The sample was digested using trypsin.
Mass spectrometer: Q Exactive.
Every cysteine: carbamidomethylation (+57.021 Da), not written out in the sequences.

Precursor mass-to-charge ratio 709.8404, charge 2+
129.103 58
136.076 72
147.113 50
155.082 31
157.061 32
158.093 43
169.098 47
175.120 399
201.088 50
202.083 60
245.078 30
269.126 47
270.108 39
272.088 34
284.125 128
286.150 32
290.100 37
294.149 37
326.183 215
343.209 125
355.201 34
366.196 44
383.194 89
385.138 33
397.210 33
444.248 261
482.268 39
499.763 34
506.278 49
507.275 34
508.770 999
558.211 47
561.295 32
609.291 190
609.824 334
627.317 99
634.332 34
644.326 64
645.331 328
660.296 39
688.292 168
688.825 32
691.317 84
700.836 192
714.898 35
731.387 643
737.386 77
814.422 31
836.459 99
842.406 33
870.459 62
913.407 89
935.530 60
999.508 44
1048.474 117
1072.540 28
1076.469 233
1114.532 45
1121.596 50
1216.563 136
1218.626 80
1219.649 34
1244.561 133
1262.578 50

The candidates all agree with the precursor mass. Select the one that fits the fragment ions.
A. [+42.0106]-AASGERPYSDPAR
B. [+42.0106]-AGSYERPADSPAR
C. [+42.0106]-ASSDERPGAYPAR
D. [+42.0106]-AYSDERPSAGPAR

The answer is C. Ion types: b and y; matched: 4 for A, 5 for B, 13 for C and 4 for D.

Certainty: 99%
Annotation: y1 at 175.120; y3 at 343.209; y4 at 506.278; y6 at 634.332; y7 at 731.387; y7++ at 366.196; y8++ at 444.248; y9++ at 508.770; b2 at 201.088; b6 at 688.292; b9 at 913.407; b10 at 1076.469; b12 at 1244.561; y1-NH3 at 158.093; y3-NH3 at 326.183; y8-NH3 at 870.459; y9-NH3 at 999.508; y9-H2O++ at 499.763; y10-NH3 at 1114.532; b3-H2O at 270.108; b4-H2O at 385.138; a6 at 660.296; a10 at 1048.474; a12 at 1216.563; precursor-H2O++ at 700.836; internal PG at 155.082; internal PA at 169.098; internal DE at 245.078; internal SSD-H2O at 272.088; internal ER at 286.150; internal SSD at 290.100; imm Y at 136.076